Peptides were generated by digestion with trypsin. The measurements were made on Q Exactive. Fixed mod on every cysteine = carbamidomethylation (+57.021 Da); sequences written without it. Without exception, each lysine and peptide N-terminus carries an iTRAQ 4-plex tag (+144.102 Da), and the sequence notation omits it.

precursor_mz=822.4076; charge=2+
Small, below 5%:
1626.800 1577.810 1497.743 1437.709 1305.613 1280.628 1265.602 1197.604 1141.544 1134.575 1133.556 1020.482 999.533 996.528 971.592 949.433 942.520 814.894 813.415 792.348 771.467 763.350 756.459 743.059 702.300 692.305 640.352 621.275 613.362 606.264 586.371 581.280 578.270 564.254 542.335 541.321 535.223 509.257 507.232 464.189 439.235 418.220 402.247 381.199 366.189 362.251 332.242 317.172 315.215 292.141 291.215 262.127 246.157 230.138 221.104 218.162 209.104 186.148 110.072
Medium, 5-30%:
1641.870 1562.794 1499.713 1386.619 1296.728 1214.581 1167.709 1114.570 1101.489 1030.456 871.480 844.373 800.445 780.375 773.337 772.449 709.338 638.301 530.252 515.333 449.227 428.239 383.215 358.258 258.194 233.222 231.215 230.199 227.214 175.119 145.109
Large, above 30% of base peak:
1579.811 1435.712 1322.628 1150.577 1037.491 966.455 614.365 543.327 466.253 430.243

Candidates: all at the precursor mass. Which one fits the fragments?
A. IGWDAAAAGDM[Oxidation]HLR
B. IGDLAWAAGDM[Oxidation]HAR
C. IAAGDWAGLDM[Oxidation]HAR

B: IGDLAWAAGDM[Oxidation]HAR. Matches among the b and y ions: 4 for A, 21 for B and 8 for C.

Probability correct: 99%
Fragment annotation: y1 at 175.119, y2 at 246.157, y3 at 383.215, y4 at 530.252, y6 at 702.300, y7 at 773.337, y8 at 844.373, y9 at 1030.456, y10 at 1101.489, y11 at 1214.581, y13 at 1386.619, b1 at 258.194, b2 at 315.215, b3 at 430.243, b4 at 543.327, b5 at 614.365, b6 at 800.445, b7 at 871.480, b8 at 942.520, b9 at 999.533, b10 at 1114.570, y3-NH3 at 366.189, y4-CH4SO at 466.253, y5-CH4SO at 581.280, y6-CH4SO at 638.301, y7-CH4SO at 709.338, y8-CH4SO at 780.375, y9-CH4SO at 966.455, y10-CH4SO at 1037.491, y11-CH4SO at 1150.577, y12-CH4SO at 1265.602, y13-CH4SO at 1322.628, b11-CH4SO at 1197.604, a1 at 230.199, a3 at 402.247, a4 at 515.333, a5 at 586.371, a6 at 772.449, H immonium at 110.072, intact tag at 145.109